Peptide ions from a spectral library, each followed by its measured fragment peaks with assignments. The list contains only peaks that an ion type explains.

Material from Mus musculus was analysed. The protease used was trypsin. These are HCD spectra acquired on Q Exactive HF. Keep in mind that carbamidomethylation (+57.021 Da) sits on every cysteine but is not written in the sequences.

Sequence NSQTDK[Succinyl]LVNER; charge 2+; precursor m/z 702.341
101.071 [71] [Q immonium]
102.055 [12] [E immonium]
158.092 [8] [y1-17]
174.087 [39] [a2]
175.119 [64] [y1]
185.056 [7] [b2-17]
198.088 [6] [int SQ-18]
202.082 [33] [b2]
212.102 [6] [int QT-18]
216.097 [24] [int SQ]
230.114 [10] [int QT]
244.093 [6] [int NE]
304.161 [24] [y2]
312.129 [21] [b3-18]
313.115 [10] [b3-17]
330.137 [22] [b3]
344.144 [7] [int DK[Succinyl]]
401.176 [13] [y3-17]
418.204 [100] [y3]
431.188 [8] [b4]
517.273 [94] [y4]
592.796 [15] [y9-18^2]
630.357 [76] [y5]
858.472 [31] [y6]
973.498 [41] [y7]
1074.543 [62] [y8]
1202.598 [7] [y9]
1203.606 [8] [y9 iso1]
Confidence in the match: high, 99%

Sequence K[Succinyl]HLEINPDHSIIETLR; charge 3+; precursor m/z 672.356
102.055 [7] [E immonium]
110.071 [100] [H immonium]
175.119 [46] [y1]
201.123 [25] [a1]
213.087 [10] [int PD]
215.139 [8] [int TL]
225.096 [8] [int HS]
243.133 [16] [int LE]
251.149 [9] [int HL]
288.202 [14] [y2]
338.181 [11] [a2]
348.165 [12] [b2-18]
349.148 [8] [b2-17]
357.177 [20] [int EIN]
366.177 [44] [b2]
389.250 [10] [y3]
475.777 [9] [y8-18^2]
479.262 [15] [b3]
484.778 [18] [y8^2]
518.293 [10] [y4]
590.820 [14] [y10^2]
608.305 [12] [b4]
631.379 [25] [y5]
647.832 [8] [y11^2]
666.675 [7] [prec-17^3]
721.383 [13] [b5]
744.464 [21] [y6]
825.453 [9] [y14^2]
831.493 [41] [y7]
835.434 [15] [b6]
968.554 [14] [y8]
1180.626 [10] [y10]
Confidence in the match: high, 99%

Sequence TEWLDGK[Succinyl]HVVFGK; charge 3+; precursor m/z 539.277
102.056 [8] [E immonium]
110.072 [14] [H immonium]
120.081 [18] [F immonium]
129.103 [28] [y1-18]
130.087 [14] [y1-17]
147.113 [20] [y1]
159.092 [86] [W immonium]
186.124 [12] [y2-18]
203.103 [100] [a2]
204.134 [38] [y2]
231.098 [40] [b2]
272.176 [30] [int WL-28]
300.171 [6] [int WL]
351.203 [32] [y3]
450.272 [14] [y4]
486.270 [9] [y8^2]
543.781 [11] [y9^2]
549.337 [7] [y5]
600.326 [7] [y10^2]
686.400 [9] [y6]
1086.560 [10] [y9]
Confidence in the match: high, 99%